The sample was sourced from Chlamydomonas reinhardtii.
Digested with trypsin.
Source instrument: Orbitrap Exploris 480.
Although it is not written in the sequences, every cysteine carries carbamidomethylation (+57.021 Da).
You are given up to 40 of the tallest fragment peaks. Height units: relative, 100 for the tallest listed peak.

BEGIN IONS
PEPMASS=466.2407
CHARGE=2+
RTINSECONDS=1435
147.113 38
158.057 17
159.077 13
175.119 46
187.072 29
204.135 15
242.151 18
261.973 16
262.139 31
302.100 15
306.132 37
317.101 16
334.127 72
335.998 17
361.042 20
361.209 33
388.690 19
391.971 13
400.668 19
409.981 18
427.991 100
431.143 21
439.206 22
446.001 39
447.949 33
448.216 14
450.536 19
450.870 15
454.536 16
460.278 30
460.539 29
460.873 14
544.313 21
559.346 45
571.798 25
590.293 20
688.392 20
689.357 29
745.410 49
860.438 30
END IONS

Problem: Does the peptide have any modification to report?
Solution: Yes, it has deamidation on N2.

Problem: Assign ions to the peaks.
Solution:
147.113: y1
262.139: y2
361.209: y3
460.278: y4
559.346: y5
688.392: y6
745.410: y7
860.438: y8
187.072: b2
159.077: a2
302.100: internal N(+0.98)GE

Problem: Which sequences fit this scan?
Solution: AN(+0.98)GEVVVDK
Estimated confidence: confident, 99%

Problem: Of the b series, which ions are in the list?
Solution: b2.

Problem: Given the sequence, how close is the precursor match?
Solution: By calculation the m/z is 466.2402, which means an error of +1.1 ppm.